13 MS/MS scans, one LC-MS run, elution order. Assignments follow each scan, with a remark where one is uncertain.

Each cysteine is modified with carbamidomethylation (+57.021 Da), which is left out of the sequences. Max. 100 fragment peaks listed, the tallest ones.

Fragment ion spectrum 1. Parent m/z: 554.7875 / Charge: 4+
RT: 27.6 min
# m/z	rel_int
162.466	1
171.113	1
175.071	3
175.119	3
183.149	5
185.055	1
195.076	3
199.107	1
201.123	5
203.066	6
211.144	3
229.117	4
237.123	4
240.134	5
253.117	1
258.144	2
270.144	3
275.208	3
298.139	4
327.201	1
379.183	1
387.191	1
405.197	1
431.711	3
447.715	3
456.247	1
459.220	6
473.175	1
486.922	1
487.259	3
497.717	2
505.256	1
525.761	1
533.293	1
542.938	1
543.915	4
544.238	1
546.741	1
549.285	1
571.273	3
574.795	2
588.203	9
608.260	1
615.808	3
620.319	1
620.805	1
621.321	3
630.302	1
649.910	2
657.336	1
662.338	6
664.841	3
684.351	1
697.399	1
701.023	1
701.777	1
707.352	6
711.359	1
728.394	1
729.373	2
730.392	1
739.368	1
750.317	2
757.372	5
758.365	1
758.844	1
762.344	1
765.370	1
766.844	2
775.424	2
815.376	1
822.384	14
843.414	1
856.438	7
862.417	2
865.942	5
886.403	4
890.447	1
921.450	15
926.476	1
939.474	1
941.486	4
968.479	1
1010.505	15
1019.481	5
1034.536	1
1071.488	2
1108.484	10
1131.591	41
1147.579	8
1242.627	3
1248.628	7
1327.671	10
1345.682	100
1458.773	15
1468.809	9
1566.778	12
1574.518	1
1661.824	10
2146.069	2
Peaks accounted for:
* 405.197 = y3
* 533.293 = y4
* 620.319 = y5
* 707.352 = y6
* 822.384 = y7
* 921.450 = y8
* 1034.536 = y9
* 1131.591 = y10
* 730.392 = y13^2+
* 487.259 = y13^3+
* 865.942 = y16^2+
* 229.117 = b2
* 757.372 = b7
* 379.183 = b7^2+
* 856.438 = b8
* 258.144 = y2-H2O
* 387.191 = y3-H2O
* 1242.627 = y11-NH3
* 621.321 = y11-H2O^2+
* 739.368 = b7-H2O
* 939.474 = b9-H2O
* 201.123 = a2
* 729.373 = a7
ID: VEEKPSSVTQPLVDSSKEEK
P(correct): 99%
Backbone bonds with an ion: 12 of 19

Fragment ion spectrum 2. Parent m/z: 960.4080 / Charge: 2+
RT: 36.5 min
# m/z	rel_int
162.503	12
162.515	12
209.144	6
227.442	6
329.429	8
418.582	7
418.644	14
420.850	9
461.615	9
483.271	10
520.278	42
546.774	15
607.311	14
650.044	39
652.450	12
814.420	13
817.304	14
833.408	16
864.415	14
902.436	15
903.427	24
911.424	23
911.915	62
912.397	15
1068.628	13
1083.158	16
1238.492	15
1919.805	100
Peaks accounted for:
* 520.278 = y4
* 607.311 = y5
* 833.408 = y7
* 902.436 = y8-H3PO4
* 911.424 = precursor-H3PO4^2+
* 1919.805 = precursor
ID: TTMSNEQKS[Phospho]PESPFEK
P(correct): 85%
Backbone bonds with an ion: 3 of 15

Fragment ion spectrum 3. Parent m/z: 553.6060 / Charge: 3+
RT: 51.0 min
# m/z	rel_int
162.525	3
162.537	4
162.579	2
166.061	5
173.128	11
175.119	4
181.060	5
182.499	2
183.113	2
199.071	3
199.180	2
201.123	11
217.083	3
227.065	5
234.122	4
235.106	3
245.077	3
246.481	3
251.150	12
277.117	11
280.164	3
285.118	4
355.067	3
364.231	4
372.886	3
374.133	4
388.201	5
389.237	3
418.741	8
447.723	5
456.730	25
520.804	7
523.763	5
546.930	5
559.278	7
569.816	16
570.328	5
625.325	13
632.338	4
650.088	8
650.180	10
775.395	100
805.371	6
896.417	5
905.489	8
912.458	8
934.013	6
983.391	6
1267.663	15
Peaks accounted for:
* 775.395 = y7
* 388.201 = y7^2+
* 912.458 = y8
* 456.730 = y8^2+
* 569.816 = y10^2+
* 1267.663 = y11
* 245.077 = b2
* 447.723 = y8-H2O^2+
* 625.325 = y11-H2O^2+
* 227.065 = b2-H2O
* 374.133 = b3-H2O
* 217.083 = a2
* 251.150 = int(IH)
* 277.117 = int(FE)
ID: EDFEIIHPSQTTNK
P(correct): 90%
Backbone bonds with an ion: 5 of 13

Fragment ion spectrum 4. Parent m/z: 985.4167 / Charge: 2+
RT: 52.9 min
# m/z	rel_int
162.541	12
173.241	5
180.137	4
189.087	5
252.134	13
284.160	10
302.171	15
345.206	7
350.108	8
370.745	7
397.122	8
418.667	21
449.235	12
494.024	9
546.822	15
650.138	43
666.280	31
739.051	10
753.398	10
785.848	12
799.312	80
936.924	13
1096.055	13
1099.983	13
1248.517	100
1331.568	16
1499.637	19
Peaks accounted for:
* 449.235 = y4
* 1248.517 = y11
* 799.312 = y14^2+
* 189.087 = b2
* 302.171 = b3
* 1331.568 = y12-H3PO4
* 666.280 = y12-H3PO4^2+
* 1499.637 = y14-H3PO4
* 785.848 = y15-H3PO4^2+
* 284.160 = b3-H2O
ID: TSIAPAT[Phospho]PDDEEVDTSNK
P(correct): 90%
Backbone bonds with an ion: 5 of 17

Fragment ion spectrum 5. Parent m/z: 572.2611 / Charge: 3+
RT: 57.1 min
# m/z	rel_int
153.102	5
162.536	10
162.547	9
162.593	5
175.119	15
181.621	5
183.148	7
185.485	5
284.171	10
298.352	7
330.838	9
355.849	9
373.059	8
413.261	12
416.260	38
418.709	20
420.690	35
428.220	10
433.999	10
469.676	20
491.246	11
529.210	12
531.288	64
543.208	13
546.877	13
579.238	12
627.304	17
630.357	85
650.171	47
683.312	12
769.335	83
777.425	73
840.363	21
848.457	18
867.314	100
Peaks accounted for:
* 175.119 = y1
* 416.260 = y3
* 531.288 = y4
* 630.357 = y5
* 777.425 = y6
* 848.457 = y7
* 867.314 = b6
* 469.676 = b7^2+
* 543.208 = b8^2+
* 491.246 = b4-H3PO4
* 769.335 = b6-H3PO4
* 420.690 = b7-H3PO4^2+
ID: RQHS[Phospho]YDAFVDLQR
P(correct): 99%
Backbone bonds with an ion: 6 of 12

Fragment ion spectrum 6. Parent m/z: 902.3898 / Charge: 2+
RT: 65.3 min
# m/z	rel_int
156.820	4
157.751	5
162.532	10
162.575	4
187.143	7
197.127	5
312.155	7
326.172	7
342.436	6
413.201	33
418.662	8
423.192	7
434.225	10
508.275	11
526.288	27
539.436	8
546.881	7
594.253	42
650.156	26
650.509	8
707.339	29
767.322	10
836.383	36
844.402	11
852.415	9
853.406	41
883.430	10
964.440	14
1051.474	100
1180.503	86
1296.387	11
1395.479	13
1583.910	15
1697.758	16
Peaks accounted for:
* 434.225 = y4
* 594.253 = y5
* 707.339 = y6
* 836.383 = y7
* 964.440 = y8
* 1051.474 = y9
* 197.127 = b2-H3PO4
* 326.172 = b3-H3PO4
* 413.201 = b4-H3PO4
* 526.288 = b5-H3PO4
* 853.406 = precursor-H3PO4^2+
ID: IT[Phospho]ESIESQEICGTEK
P(correct): 60%
Competing matches: ITES[Phospho]IESQEICGTEK (40%)

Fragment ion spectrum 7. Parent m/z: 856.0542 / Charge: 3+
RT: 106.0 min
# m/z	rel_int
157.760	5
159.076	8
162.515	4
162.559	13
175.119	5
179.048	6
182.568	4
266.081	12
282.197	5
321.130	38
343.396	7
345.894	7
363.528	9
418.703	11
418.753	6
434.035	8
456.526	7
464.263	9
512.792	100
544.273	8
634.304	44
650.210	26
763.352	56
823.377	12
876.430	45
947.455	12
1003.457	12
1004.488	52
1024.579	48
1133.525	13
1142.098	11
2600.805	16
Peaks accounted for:
* 634.304 = y6
* 763.352 = y7
* 876.430 = y8
* 1004.488 = y10
* 1133.525 = y11
* 159.076 = b2
* 1003.457 = b9
ID: SAEEDIKETEETAEGAIEGTEEAK
P(correct): 90%
Backbone bonds with an ion: 7 of 23

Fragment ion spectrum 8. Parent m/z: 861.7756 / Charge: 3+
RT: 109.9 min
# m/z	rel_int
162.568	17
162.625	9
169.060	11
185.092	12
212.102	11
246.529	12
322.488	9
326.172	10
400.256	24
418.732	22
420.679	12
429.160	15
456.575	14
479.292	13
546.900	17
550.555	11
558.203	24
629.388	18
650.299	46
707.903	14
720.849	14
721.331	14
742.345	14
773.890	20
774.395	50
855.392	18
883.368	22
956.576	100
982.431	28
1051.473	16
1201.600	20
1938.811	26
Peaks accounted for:
* 400.256 = y4
* 956.576 = y9
* 185.092 = b2
* 429.160 = b4
* 558.203 = b5
* 883.368 = b8
* 982.431 = b9
* 326.172 = int(PDI)
ID: SPEDEPDIVSTPNFVVEVTKPGVK
P(correct): 90%
Backbone bonds with an ion: 7 of 23

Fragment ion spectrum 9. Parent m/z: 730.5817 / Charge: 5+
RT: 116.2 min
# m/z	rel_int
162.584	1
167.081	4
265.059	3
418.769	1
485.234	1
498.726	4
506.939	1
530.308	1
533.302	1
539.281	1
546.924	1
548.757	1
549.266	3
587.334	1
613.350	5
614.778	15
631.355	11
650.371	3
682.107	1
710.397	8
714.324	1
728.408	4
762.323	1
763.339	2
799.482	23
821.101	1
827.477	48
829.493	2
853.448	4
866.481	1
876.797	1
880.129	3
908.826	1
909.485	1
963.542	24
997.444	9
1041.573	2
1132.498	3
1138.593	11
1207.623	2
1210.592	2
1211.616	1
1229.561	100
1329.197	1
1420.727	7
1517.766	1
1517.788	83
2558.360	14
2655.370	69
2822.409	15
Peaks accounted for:
* 533.302 = y5
* 866.481 = y8
* 963.542 = y9
* 1210.592 = y11
* 1420.727 = y13
* 1517.788 = y14
* 821.101 = y23^3+
* 2558.360 = y24
* 853.448 = y24^3+
* 2822.409 = y26
* 530.308 = b4
* 631.355 = b5
* 728.408 = b6
* 827.477 = b7
* 613.350 = b5-H2O
* 710.397 = b6-H2O
* 1211.616 = b22-NH3^2+
* 799.482 = a7
* 265.059 = int(PS[Phospho])
ID: RYPLTPVPS[Phospho]PPSTPHPTLIPPLSCPPHVGSLTR
P(correct): 75%
Competing matches: RYPLTPVPSPPST[Phospho]PHPTLIPPLSCPPHVGSLTR (10%)

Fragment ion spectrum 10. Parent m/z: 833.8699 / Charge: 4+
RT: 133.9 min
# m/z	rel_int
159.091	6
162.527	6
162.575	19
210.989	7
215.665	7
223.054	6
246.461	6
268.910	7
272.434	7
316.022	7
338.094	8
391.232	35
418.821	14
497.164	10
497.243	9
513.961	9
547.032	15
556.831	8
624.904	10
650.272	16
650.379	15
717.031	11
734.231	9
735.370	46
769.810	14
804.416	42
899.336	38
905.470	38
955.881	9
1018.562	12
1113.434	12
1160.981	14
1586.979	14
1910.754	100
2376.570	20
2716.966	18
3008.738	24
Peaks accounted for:
* 391.232 = y3
* 804.416 = y7
* 905.470 = y8
* 1018.562 = y9
* 899.336 = b15^2+
* 1910.754 = b16
* 955.881 = b16^2+
* 497.243 = b5-H2O
* 1113.434 = b19-H2O^2+
ID: SSRPSPVY[Phospho]MHTEDDDLMDSALTGNLEPFK
P(correct): 30%
Competing matches: SSRPS[Phospho]PVYMHTEDDDLMDSALTGNLEPFK (20%); S[Phospho]SRPSPVYMHTEDDDLMDSALTGNLEPFK (5%)

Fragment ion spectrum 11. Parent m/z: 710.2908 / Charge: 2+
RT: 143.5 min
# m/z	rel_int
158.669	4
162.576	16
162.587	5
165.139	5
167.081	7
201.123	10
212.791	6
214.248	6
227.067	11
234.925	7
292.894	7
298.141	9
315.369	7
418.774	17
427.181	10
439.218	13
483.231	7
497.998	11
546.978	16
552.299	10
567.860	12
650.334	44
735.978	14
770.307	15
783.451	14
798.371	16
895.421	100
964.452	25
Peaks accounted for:
* 439.218 = y3
* 552.299 = y4
* 798.371 = y6
* 895.421 = y7
* 964.452 = y8-H3PO4
* 227.067 = b2-H2O
* 427.181 = b4-H3PO4
* 770.307 = b7-H3PO4
ID: [Acetyl]-SDLS[Phospho]PMDLYEK
P(correct): 90%
Competing matches: [Acetyl]-S[Phospho]DLSPMDLYEK (10%)
Backbone bonds with an ion: 4 of 10

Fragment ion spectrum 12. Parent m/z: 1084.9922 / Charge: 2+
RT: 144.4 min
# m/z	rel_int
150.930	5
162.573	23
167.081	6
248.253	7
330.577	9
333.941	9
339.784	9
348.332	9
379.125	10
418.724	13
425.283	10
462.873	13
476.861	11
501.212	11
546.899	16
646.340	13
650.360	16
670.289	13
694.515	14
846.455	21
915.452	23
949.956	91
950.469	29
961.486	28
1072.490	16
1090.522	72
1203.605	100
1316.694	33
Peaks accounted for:
* 646.340 = y6
* 846.455 = y8
* 961.486 = y9
* 1090.522 = y10
* 1203.605 = y11
* 1316.694 = y12
* 915.452 = y17^2+
* 949.956 = y18-H3PO4^2+
ID: TAS[Phospho]PSEEALIEDSISDSPLK
P(correct): 75%
Competing matches: T[Phospho]ASPSEEALIEDSISDSPLK (10%)

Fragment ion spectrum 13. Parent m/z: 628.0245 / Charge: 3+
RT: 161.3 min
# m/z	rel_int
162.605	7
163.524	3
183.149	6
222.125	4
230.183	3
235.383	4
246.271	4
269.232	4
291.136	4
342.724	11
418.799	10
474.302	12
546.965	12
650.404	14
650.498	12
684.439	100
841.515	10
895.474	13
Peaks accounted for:
* 474.302 = y4
* 684.439 = y6
* 342.724 = y6^2+
* 895.474 = b8
ID: SPPLPFQQFGVPLSVLR
P(correct): 60%

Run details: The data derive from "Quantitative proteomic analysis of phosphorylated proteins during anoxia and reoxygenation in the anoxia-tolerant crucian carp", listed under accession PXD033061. Taxon: Carassius carassius. Sample conditions: material: brain; extract: phosphopeptides (TiO2 enrichment). Proteins were proteolysed with trypsin. Instrument = Q Exactive.